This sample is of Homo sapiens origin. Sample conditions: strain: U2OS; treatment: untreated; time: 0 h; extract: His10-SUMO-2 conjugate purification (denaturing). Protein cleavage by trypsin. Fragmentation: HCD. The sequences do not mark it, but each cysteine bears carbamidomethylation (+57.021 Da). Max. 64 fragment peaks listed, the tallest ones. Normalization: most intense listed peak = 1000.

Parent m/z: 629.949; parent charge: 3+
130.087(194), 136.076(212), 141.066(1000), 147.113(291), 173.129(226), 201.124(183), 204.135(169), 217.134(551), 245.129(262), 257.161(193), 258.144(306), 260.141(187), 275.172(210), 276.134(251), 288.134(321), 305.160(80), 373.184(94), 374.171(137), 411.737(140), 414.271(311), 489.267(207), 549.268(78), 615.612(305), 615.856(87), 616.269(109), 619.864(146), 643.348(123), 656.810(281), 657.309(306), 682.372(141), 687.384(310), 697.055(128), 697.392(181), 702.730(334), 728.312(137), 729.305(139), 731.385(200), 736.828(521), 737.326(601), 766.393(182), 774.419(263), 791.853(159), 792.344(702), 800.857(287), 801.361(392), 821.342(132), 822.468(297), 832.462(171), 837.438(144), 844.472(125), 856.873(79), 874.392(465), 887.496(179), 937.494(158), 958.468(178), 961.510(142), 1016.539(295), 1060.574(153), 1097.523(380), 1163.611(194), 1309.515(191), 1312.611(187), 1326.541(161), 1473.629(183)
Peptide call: (+43.01)-PFQCSQCDMRFIQK
ID confidence: almost certain
Modified residues: carbamylation on the N-terminus
Molecular formula: C79H122N24O24S3
Intensity explained: 52%
Organism: Homo sapiens
Measured neutral mass: 1886.825 Da
Order taken from the database: S5-Q6, M9-I12
Ions assigned: 141.066 b(1) | 792.344 y(12)-17^2 | 737.326 y(11)^2 iso1 | 736.828 y(11)^2 | 874.392 y(13)^2 | 801.361 y(12)^2 iso1 | 1097.523 y(8) | 288.134 b(2) | 258.144 y(2)-17 | 657.309 y(10)^2 iso1 | 822.468 y(6) | 147.113 y(1) | 800.857 y(12)^2 | 656.810 y(10)^2 | 276.134 FQ internal | 275.172 y(2) | 130.087 y(1)-17 | 257.161 y(2)-18 | 1312.611 y(10) | 260.141 a(2) | 791.853 y(12)-18^2 | 937.494 y(7) | 411.737 y(6)^2 | 728.312 y(11)-17^2 | 549.268 y(8)^2